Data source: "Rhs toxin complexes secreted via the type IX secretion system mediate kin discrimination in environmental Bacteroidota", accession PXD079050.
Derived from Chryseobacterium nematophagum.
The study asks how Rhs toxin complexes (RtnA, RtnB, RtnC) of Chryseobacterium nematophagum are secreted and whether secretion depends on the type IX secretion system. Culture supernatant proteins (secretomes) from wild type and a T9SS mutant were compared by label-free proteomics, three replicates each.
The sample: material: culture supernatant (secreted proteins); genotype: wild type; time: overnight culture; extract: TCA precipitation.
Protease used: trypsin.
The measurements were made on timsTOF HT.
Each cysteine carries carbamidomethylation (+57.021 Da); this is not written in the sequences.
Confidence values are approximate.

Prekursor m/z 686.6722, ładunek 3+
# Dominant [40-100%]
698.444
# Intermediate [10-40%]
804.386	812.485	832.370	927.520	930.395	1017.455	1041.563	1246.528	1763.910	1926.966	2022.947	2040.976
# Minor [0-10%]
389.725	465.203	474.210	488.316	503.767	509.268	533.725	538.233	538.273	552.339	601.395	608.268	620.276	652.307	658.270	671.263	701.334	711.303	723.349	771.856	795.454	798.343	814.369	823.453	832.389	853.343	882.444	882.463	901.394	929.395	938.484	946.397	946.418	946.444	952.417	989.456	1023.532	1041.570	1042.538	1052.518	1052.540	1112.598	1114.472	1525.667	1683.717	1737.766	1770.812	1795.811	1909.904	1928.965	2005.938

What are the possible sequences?
  MYKDFFNANDNPIELVK: 99%

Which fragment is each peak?
465.203  b7-NH3++
488.316  y4
538.233  b4
552.339  int(PIELV)
601.395  y5
698.444  y6
795.454  y7-NH3
812.485  y7
814.369  b6-H2O
832.370  b6
927.520  y8
929.395  b7-NH3
946.418  b7
989.456  a8
1017.455  b8
1041.563  y9
1112.598  y10
1114.472  b9-NH3
1246.528  b10
1763.910  y15
1795.811  b15-NH3
1926.966  y16

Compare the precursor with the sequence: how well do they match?
From the calculated m/z, 686.6715, an error of +1.0 ppm follows.

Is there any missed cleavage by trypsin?
Total missed: 1 (after K3).

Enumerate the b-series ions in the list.
b4, b6, b7, b8 and b10.

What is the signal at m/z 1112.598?
m/z 1112.598, ion y10, the last 10 residues (ANDNPIELVK), charge 1+.